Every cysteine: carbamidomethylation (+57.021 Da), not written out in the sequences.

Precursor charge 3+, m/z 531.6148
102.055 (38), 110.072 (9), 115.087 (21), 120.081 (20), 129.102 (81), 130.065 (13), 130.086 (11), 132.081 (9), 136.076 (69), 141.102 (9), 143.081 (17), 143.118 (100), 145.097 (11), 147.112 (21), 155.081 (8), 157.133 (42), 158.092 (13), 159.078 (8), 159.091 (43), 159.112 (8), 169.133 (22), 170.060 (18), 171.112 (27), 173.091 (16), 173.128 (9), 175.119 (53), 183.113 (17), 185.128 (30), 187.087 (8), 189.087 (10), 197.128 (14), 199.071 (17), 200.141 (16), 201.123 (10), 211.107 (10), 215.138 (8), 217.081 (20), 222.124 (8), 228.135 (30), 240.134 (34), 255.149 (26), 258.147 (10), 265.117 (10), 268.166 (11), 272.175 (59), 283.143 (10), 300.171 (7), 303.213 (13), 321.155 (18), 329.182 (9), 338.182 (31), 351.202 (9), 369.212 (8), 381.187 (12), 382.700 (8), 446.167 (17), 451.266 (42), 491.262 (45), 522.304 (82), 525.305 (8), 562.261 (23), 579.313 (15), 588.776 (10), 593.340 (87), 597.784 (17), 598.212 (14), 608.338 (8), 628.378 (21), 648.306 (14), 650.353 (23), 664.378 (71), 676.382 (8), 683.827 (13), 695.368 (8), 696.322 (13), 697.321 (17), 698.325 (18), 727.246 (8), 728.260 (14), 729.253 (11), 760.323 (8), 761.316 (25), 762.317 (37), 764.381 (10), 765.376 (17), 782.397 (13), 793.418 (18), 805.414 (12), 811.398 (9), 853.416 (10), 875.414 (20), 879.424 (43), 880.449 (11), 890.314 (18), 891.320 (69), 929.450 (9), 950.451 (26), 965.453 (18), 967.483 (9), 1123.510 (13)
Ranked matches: {"EKPVATSSEAAALYR": 0.99}
Modified residues: none
Elemental formula: C69H113N19O24
Intensity explained: 31%
Bonds covered: 11 of 14
Measured neutral mass: 1591.823 Da
What each peak is:
ion	m/z
y5	593.34
y4	522.30
y6	664.38
immonium Y	136.08
y1	175.12
y3	451.27
a1	102.06
b2-18	240.13
y2	338.18
y9-17	950.45
y7	793.42
y2-17	321.16
y1-17	158.09
b8-18	782.40
y8	880.45
internal PVA	268.17
b2	258.15
y9	967.48
b9	929.45
internal PVAT	369.21
b6-18	608.34
b7-18	695.37
b5	525.31

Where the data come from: This one is from Marchantia polymorpha. Sample details: run type: fraction series; material: thallus with rhizoids; pooled conditions: Tak-1, Tak-2, Mpfer-1, Mpmri-1; extract: strong cation exchange fractionation; fraction: SCX fraction 7. The protease used was trypsin. Run on Q Exactive Plus, fragmented with HCD.